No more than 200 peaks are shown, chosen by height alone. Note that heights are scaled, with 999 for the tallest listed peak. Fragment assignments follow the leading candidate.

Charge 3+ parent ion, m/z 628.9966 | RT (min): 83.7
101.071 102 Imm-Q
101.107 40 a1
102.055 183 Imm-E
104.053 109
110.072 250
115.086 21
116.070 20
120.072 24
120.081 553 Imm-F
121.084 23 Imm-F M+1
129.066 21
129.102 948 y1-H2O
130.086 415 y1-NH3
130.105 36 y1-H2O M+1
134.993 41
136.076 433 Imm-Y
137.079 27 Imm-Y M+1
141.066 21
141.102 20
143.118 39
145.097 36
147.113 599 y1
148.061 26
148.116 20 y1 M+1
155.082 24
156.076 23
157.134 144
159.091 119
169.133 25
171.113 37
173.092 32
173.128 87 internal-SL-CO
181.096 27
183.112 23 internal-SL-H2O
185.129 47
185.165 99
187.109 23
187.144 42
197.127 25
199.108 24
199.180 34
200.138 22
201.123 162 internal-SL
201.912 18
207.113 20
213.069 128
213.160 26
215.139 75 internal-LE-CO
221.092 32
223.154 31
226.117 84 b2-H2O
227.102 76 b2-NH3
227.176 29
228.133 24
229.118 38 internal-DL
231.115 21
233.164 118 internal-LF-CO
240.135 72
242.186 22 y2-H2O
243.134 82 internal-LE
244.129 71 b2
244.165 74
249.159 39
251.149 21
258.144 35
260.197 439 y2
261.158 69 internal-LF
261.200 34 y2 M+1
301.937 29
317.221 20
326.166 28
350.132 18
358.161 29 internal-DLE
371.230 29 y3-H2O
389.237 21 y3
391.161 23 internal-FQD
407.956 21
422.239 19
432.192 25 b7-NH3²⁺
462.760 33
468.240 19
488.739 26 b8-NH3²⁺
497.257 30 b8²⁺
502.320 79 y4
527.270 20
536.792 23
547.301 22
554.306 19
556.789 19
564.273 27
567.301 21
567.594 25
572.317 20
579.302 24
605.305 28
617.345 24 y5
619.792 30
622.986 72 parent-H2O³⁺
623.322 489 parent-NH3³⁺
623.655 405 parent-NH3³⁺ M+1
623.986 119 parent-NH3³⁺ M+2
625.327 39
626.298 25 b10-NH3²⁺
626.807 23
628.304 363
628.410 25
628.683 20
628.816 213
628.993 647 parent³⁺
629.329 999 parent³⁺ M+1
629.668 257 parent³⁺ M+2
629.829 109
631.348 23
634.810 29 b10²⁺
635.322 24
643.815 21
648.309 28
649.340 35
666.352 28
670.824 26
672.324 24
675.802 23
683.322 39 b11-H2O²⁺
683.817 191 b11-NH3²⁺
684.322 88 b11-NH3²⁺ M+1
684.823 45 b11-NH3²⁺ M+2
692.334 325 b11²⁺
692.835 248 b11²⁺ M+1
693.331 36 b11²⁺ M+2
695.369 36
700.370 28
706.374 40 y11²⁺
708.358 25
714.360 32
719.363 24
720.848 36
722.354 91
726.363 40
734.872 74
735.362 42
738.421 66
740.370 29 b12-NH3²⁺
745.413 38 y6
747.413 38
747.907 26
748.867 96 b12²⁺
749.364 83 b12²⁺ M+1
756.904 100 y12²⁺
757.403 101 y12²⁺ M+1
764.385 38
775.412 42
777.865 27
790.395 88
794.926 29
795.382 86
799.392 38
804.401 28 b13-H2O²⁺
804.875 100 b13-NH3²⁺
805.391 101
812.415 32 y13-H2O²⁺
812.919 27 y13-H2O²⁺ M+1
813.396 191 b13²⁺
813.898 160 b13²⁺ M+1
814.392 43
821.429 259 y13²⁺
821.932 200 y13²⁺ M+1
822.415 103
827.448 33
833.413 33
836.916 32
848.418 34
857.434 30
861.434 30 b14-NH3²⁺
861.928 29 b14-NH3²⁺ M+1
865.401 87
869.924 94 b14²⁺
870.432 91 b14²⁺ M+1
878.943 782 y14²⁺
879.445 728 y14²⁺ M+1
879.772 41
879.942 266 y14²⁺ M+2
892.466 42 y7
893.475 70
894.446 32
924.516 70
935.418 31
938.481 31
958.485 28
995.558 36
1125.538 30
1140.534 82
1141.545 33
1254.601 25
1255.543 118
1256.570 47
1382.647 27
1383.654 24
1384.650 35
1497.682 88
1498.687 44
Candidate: KDETYRSLFQDLELK, almost certain, 99%
Modified residues: none; Matched intensity: 69%; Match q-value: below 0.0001; From protein: Glutamate receptor 2 (Gria2, P23819); Location: 188-202; Order not shown by the fragments: Y5-L8

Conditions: The sample originates from Mus musculus. The sample: strain: C57BL/10J; extract: SDS lysate, MED FASP LysC and trypsin digest. The protease here was trypsin. Spectra were recorded on Q Exactive HF using HCD fragmentation.